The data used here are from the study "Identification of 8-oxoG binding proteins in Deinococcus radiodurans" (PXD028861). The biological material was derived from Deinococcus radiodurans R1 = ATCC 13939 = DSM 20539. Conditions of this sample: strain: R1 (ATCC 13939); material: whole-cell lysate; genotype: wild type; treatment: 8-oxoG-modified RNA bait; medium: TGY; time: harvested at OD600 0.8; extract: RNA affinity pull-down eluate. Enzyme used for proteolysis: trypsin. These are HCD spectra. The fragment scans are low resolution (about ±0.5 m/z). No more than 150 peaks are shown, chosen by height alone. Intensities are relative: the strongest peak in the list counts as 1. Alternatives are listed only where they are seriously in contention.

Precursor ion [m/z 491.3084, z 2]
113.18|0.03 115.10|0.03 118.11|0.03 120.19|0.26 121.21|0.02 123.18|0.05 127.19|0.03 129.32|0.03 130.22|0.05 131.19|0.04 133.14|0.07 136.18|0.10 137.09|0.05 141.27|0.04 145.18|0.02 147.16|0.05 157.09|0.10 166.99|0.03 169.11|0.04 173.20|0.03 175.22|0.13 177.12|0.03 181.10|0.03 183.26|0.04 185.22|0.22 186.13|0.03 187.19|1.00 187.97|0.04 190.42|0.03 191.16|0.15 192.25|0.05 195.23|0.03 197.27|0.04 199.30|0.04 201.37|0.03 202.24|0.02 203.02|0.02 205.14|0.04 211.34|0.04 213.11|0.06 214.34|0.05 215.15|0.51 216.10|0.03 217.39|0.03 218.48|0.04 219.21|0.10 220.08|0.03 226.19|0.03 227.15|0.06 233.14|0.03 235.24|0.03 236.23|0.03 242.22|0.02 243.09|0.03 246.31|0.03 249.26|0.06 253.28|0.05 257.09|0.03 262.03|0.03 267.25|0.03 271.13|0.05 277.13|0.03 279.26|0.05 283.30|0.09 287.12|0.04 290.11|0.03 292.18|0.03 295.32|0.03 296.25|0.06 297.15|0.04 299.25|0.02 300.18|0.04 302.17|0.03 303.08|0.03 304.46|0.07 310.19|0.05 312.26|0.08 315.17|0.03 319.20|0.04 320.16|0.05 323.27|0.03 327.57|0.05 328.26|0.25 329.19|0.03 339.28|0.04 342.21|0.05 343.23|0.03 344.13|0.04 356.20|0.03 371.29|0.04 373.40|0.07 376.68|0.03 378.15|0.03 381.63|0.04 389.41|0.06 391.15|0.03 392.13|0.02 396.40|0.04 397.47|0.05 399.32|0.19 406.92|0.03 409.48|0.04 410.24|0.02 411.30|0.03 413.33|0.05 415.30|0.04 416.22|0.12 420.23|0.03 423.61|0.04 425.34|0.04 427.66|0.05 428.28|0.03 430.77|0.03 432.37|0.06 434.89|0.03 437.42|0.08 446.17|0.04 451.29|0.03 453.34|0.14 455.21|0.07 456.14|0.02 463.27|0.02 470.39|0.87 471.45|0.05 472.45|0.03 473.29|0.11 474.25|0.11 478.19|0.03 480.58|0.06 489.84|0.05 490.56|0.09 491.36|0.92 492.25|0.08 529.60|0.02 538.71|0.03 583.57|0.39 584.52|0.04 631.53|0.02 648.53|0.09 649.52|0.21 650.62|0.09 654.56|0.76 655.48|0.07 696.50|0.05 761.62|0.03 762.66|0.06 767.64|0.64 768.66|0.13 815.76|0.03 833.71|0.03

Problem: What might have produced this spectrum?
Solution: DVLALPVVR, probability 99%

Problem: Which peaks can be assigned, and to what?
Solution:
175.22 → y1
187.19 → a2
215.15 → b2
328.26 → b3
373.40 → y3
399.32 → b4
453.34 → y4-NH3
470.39 → y4
471.45 → y4 M+1
583.57 → y5
584.52 → y5 M+1
654.56 → y6
655.48 → y6 M+1
767.64 → y7
768.66 → y7 M+1

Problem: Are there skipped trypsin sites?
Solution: No missed cleavages.

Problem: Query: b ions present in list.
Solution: b2, b3 and b4.

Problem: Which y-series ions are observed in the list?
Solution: y1, y3, y4, y5, y6 and y7.